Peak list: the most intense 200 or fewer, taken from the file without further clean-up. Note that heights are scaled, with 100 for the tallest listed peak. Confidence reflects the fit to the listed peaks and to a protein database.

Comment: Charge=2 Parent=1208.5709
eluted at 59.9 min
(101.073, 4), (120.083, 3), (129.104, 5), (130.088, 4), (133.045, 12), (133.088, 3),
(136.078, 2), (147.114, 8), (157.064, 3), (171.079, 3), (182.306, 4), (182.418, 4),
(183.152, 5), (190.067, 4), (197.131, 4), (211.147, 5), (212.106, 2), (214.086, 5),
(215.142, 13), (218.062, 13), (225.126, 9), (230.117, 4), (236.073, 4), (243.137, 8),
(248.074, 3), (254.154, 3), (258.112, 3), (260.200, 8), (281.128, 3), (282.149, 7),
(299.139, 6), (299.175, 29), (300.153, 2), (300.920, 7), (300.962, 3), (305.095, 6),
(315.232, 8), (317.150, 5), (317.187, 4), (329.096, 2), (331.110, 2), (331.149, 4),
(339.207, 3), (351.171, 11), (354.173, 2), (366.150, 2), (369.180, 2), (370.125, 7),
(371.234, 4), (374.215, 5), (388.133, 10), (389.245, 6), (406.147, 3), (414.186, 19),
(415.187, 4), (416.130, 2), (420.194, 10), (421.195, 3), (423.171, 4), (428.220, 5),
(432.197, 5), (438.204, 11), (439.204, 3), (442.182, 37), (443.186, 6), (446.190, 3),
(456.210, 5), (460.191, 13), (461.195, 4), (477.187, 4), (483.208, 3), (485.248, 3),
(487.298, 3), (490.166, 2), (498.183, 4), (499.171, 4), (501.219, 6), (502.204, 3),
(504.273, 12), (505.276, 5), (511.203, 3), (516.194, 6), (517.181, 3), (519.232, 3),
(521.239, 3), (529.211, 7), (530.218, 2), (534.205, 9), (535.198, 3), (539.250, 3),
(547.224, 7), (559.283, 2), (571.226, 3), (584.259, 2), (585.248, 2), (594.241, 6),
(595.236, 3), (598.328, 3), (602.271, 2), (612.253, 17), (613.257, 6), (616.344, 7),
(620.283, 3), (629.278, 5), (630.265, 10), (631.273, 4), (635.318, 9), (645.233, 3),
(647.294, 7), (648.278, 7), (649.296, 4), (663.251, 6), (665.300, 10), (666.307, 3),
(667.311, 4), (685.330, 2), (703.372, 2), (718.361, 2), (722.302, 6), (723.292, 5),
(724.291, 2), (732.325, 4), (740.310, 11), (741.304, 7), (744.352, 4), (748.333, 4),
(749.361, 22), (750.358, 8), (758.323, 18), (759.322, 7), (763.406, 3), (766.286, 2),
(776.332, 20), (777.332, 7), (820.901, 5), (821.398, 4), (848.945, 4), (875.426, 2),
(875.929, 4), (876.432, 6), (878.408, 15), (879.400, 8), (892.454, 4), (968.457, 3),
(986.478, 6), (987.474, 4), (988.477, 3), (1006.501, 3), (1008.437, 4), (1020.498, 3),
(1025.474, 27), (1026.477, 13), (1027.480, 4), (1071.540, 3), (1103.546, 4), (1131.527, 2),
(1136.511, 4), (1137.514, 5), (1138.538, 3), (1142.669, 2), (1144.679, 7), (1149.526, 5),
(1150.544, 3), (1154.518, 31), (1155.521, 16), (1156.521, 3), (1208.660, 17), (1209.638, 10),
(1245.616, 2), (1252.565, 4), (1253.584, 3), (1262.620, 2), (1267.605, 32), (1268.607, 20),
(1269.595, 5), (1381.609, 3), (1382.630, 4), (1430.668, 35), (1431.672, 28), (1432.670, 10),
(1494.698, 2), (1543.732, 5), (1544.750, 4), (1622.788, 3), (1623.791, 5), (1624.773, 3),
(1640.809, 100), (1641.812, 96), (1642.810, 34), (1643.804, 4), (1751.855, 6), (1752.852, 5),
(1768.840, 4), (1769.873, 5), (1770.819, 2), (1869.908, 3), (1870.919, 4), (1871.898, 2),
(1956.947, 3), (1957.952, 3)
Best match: EIGC[+57.0215]STQPIYLEFENMDELK
How sure: 99%
Close rivals: nothing close
Formula: C105H162N24O37S2
Theoretical neutral mass: 2415.0974 Da
Explained intensity: 65%
Bonds covered: 17 of 19
Source protein: TetR/AcrR family transcriptional regulator (RAK27_08260, A0AAW9JVJ9)
Order taken from the database: E1-I2, G3-C4
Fragment assignments: 147.114 y1, 260.200 y2, 389.245 y3, 504.273 y4, 635.318 y5, 749.361 y6, 878.408 y7, 1025.474 y8, 1154.518 y9, 1267.605 y10, 1430.668 y11, 1543.732 y12, 1640.809 y13, 820.901 y13++, 1869.908 y15, 1956.947 y16, 243.137 b2, 460.191 b4, 547.224 b5, 648.278 b6, 776.332 b7, 986.478 b9, 1149.526 b10, 1262.620 b11, 129.104 y1-H2O, 130.088 y1-NH3, 371.234 y3-H2O, 732.325 y6-NH3, 1008.437 y8-NH3, 1136.511 y9-H2O, 1622.788 y13-H2O, 1623.791 y13-NH3, 1751.855 y14-NH3, 875.929 y14-H2O++, 876.432 y14-NH3++, 225.126 b2-H2O, 282.149 b3-H2O, 442.182 b4-H2O, 529.211 b5-H2O, 630.265 b6-H2O, 758.323 b7-H2O, 968.457 b9-H2O, 1131.527 b10-H2O, 1245.616 b11-NH3, 215.142 a2, 432.197 a4, 519.232 a5, 748.333 a7, 183.152 int PI-CO, 190.067 int GC[+57.0215]-CO, 211.147 int PI, 212.106 int TQ-H2O, 218.062 int GC[+57.0215], 230.117 int TQ, 248.074 int C[+57.0215]S, 299.139 int STQ-H2O, 305.095 int GC[+57.0215]S, 317.150 int STQ, 331.149 int IGC[+57.0215], 339.207 int QPI, 374.215 int PIY, 406.147 int GC[+57.0215]ST, 487.298 int PIYL, 490.166 int ENMD, 616.344 int PIYLE, 101.073 imm Q, 120.083 imm F, 133.045 imm C(cam), 136.078 imm Y, 443.186 b4-H2O M+1, 461.195 b4 M+1, 505.276 y4 M+1, 530.218 b5-H2O M+1, 631.273 b6-H2O M+1, 750.358 y6 M+1, 759.322 b7-H2O M+1, 777.332 b7 M+1, 821.398 y13++ M+1, 987.474 b9 M+1, 988.477 b9 M+2, 1026.477 y8 M+1, 1027.480 y8 M+2, 1137.514 y9-H2O M+1, 1155.521 y9 M+1, 1156.521 y9 M+2, 1268.607 y10 M+1, 1431.672 y11 M+1, 1432.670 y11 M+2, 1641.812 y13 M+1, 1642.810 y13 M+2, 1643.804 y13 M+3, 1752.852 y14-NH3 M+1, 1870.919 y15 M+1, 1957.952 y16 M+1

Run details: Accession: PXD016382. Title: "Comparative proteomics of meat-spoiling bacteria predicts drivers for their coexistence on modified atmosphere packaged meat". Protease: trypsin. Acquisition: HCD on Q Exactive HF-X.